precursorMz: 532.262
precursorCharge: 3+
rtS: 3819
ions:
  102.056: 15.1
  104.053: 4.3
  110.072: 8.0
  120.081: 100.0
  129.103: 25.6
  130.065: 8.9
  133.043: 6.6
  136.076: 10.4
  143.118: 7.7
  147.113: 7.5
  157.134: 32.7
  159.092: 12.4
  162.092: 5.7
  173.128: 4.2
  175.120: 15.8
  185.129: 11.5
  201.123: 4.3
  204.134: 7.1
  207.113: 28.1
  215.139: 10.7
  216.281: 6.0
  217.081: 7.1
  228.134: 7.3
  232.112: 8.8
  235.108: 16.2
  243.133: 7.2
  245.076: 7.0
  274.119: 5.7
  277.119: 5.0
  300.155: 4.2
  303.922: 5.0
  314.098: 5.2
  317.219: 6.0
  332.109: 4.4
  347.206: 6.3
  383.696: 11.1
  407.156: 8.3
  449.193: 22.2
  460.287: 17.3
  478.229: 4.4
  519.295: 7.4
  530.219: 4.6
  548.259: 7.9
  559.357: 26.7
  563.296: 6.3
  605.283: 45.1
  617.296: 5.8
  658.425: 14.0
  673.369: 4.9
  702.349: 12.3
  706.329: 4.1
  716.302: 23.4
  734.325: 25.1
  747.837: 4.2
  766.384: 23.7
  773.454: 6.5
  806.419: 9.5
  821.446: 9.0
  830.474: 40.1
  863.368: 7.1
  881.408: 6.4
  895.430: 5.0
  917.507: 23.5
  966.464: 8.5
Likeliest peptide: ALDESLAEPHLEDR
Confidence: 90%
Molecular formula: C67H107N19O26
Explained intensity: 16%
Bonds covered: 6 of 13
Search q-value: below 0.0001
Measured neutral mass: 1593.764 Da
Marked peaks:
E immonium: 102.056
H immonium: 110.072
a2: 157.134
y1: 175.120
b2: 185.129
b3: 300.155
y6^2: 383.696
y6: 766.384
y7: 895.430
y8: 966.464
Likely interfering peptide: FSGDVVLTAR/2 at m/z 532.79, with b2 235.108, y3 347.206, b4 407.156, y4 460.287, y5 559.357, y6 658.425, y7 773.454, y8 830.474, y9 917.507

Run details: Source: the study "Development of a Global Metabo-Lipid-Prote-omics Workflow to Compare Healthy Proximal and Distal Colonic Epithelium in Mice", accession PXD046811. The biological material was derived from Mus musculus. The digesting enzyme was trypsin. MS2 spectra: HCD, acquired on Q Exactive HF-X.